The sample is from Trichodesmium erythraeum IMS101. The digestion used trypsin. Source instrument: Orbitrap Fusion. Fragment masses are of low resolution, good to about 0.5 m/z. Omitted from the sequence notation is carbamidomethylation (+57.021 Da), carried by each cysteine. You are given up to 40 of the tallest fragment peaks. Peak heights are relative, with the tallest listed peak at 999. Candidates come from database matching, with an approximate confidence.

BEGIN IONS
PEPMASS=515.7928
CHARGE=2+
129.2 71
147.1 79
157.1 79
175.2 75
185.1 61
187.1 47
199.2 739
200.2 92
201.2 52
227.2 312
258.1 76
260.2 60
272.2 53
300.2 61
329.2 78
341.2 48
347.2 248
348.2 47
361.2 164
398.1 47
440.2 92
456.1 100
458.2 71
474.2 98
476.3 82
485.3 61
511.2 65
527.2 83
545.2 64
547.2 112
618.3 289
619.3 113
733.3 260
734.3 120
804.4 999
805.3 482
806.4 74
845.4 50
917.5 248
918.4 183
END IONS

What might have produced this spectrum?
ILADAAESLK
Estimated confidence: 99%
Alternatives: none in contention

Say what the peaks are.
y1-H2O = 129.2; y1 = 147.1; a2 = 199.2; b2 = 227.2; y2 = 260.2; y3-H2O = 329.2; y3 = 347.2; y4-H2O = 458.2; y4 = 476.3; y5 = 547.2; y6 = 618.3; y6 iso1 = 619.3; y7 = 733.3; y7 iso1 = 734.3; y8 = 804.4; y8 iso1 = 805.3; y9 = 917.5; y9 iso1 = 918.4